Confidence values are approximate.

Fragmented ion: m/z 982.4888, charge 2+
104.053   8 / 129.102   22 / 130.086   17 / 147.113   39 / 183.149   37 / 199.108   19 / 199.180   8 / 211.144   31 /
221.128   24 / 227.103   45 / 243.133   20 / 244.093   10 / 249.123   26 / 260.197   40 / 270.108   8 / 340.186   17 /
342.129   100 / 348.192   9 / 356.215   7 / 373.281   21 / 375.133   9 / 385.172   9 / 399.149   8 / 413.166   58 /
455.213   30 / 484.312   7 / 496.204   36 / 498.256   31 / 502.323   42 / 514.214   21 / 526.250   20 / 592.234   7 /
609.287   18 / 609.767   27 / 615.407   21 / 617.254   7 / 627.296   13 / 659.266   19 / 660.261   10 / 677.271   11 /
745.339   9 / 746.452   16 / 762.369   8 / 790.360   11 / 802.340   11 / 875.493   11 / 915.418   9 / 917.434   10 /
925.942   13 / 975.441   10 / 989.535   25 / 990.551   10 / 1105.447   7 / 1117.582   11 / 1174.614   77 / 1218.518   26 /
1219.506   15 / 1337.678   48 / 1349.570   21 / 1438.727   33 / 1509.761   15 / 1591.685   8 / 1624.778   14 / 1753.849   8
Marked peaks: immonium M (104.053), y1-H2O (129.102), y1-NH3 (130.086), y1 (147.113), a2 (183.149), internal-PE-CO (199.108), b2 (211.144), internal-PE (227.103), internal-IE (243.133), internal-NE (244.093), y2 (260.197), b3 (340.186), internal-PED (342.129), internal-IEI (356.215), y3 (373.281), internal-NEM (375.133), internal-PEDA (413.166), b4 (455.213), y4-H2O (484.312), a5 (498.256), y4 (502.323), internal-PEDAT (514.214), b5 (526.250), b6-H2O (609.287), y5 (615.407), b6 (627.296), y6 (746.452), a7 (762.369), b7 (790.360), y7 (875.493), y16-NH3++ (917.434), y16++ (925.942), b9 (975.441), y8 (989.535), y9 (1117.582), y10 (1174.614), b11 (1218.518), y11 (1337.678), b12 (1349.570), y12 (1438.727), y13 (1509.761), b14 (1591.685), y14 (1624.778)
Candidate: LPEDATYGQNEMIEIIK
P(correct): 99%
Modifications: none
Molecular formula: C86H138N20O30S
Calculated monoisotopic mass: 1962.9608 Da
Error: +1.1 ppm
Protein's organism: Helicobacter cinaedi
Order not shown by the fragments: none

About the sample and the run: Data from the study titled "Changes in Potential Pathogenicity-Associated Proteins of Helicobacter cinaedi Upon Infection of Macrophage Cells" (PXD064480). Origin (species): Helicobacter cinaedi CCUG 18818 = ATCC BAA-847. enzyme=trypsin. The data come from Q Exactive HF.